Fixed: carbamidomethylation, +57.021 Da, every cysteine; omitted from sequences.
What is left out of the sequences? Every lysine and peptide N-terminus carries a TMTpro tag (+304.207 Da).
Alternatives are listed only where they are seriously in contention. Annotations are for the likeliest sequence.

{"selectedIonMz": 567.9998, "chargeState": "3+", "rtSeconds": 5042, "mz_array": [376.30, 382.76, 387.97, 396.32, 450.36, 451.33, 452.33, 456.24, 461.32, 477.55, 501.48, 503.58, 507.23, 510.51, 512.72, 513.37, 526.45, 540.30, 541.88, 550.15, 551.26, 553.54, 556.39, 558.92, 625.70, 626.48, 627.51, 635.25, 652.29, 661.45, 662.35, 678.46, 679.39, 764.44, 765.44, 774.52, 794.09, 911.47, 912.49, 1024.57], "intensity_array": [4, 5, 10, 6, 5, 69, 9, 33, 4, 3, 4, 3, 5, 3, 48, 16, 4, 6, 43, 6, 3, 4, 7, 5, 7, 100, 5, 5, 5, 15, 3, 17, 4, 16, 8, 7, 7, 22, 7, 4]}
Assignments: 382.76: b4^2, 387.97: y4-17^2, 396.32: y4^2, 451.33: y1, 452.33: y1 M+1, 456.24: b5^2, 512.72: b6^2, 626.48: b8^2, 661.45: y3-17, 662.35: y3-17 M+1, 678.46: y3, 679.39: y3 M+1, 764.44: b4, 765.44: b4 M+1, 911.47: b5, 912.49: b5 M+1, 1024.57: b6
ID: CLDAFLNLK, 0.98
Theoretical neutral mass: 1700.9781 Da | Explained intensity: 70% | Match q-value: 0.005 | Measured neutral mass: 1700.978 Da | Stretches of unproven order: C1-A4, N7-L8

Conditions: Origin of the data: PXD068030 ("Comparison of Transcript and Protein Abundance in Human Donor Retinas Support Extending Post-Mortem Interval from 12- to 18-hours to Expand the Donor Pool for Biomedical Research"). Sample organism: Homo sapiens. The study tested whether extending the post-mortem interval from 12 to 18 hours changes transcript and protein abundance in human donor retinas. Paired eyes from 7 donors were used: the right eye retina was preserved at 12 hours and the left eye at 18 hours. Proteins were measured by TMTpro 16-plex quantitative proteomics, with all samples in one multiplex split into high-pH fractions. Experimental condition: material: retina (macular punch inferior to fovea); mixed in multiplex: post-mortem interval 12 h and 18 h, 7 donors; fraction: high pH fraction 34% acetonitrile. The peptides result from digestion with trypsin. MS2 spectra: CID, acquired on Orbitrap Eclipse. Expect fragment mass errors of up to 0.5 m/z.